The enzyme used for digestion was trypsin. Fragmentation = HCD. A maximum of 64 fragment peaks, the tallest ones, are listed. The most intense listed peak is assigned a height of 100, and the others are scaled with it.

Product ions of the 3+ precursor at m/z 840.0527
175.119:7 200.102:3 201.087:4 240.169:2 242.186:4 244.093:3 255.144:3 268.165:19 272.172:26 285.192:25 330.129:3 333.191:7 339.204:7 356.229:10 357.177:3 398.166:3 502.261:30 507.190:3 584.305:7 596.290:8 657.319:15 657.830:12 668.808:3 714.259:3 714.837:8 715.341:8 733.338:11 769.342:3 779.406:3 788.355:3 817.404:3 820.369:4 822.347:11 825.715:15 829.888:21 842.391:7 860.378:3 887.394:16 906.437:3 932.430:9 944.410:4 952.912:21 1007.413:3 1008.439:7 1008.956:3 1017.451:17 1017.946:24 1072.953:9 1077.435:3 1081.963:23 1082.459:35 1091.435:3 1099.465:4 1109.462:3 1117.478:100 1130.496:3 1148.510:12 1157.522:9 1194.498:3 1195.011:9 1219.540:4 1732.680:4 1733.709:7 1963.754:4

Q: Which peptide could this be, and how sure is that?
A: [Carbamyl]-LKAEEMDTEDRPEASGVDTEPR (very strong)

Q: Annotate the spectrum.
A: 175.119 y1; 272.172 y2; 502.261 y4; 1157.522 y11; 657.319 y12++; 714.837 y13++; 829.888 y15++; 887.394 y16++; 952.912 y17++; 1017.451 y18++; 1081.963 y19++; 1117.478 y20++; 285.192 b2; 356.229 b3; 860.378 b7; 1008.956 b18++; 255.144 y2-NH3; 842.391 y8-H2O; 1008.439 y18-H2O++; 1072.953 y19-H2O++; 268.165 b2-NH3; 339.204 b3-NH3; 944.410 b8-NH3; 201.087 int AE; 330.129 int AEE; 715.341 y13++ isotope; 1017.946 y18++ isotope; 1082.459 y19++ isotope

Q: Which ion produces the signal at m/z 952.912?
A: The signal at m/z 952.912 corresponds to y17++, namely the last 17 residues (MDTEDRPEASGVDTEPR), charge 2+.

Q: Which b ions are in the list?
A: b2, b3, b7 and b18.

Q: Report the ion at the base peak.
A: The ion y20++ gives the peak at m/z 1117.478; it corresponds to the last 20 residues (AEEMDTEDRPEASGVDTEPR), charge 2+.

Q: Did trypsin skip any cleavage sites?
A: Cleavage was missed after K2, for a total of 1.